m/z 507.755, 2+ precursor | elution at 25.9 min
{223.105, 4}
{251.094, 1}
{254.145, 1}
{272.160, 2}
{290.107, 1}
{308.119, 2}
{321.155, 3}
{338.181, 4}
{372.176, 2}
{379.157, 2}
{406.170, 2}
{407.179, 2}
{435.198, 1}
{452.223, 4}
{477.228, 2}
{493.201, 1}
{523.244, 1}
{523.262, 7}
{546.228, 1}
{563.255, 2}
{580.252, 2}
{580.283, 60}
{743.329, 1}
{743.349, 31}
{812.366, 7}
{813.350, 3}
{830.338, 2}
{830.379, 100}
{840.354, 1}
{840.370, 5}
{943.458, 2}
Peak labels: b3-18 at 254.145, b3 at 272.160, y2-17 at 321.155, y2 at 338.181, y6^2 at 372.176, YGAN internal at 406.170, y7-17^2 at 407.179, y3-17 at 435.198, y3 at 452.223, y4 at 523.262, y5-17 at 563.255, y5 at 580.283, y6 at 743.349, y7-18 at 812.366, y7-17 at 813.350, y7 at 830.379, y8 at 943.458
Likeliest peptide: ALSYGANYR
Match probability: 0.99
Modified residues: none
Formula: C45H67N13O14
Monoisotopic mass: 1013.4930 Da
Intensity explained: 90%
Bond coverage: 7 of 8
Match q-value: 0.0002
Residues whose order the peaks leave open: Y8-R9

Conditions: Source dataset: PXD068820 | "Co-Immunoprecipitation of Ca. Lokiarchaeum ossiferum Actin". This sample is of Candidatus Lokiarchaeum ossiferum origin. The study asks which proteins interact with the archaeal actin homologue (Lokiactin) in the Asgard archaeon Candidatus Lokiarchaeum ossiferum, as part of work on actin-dependent protrusion dynamics and crawling motility. Formaldehyde-crosslinked enrichment cultures were lysed, and Lokiactin complexes were immunoprecipitated with an anti-Lokiactin antibody, with IgG beads as the negative control, in replicate pull-downs. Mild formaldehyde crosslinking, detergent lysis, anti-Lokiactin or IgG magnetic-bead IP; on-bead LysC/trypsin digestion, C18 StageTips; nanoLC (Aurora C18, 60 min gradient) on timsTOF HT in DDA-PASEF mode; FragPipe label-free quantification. Sample details: material: formaldehyde-crosslinked cell lysate; treatment: anti-Lokiactin antibody pull-down; extract: immunoprecipitation, on-bead digest. Digested with trypsin. Data were collected on timsTOF HT.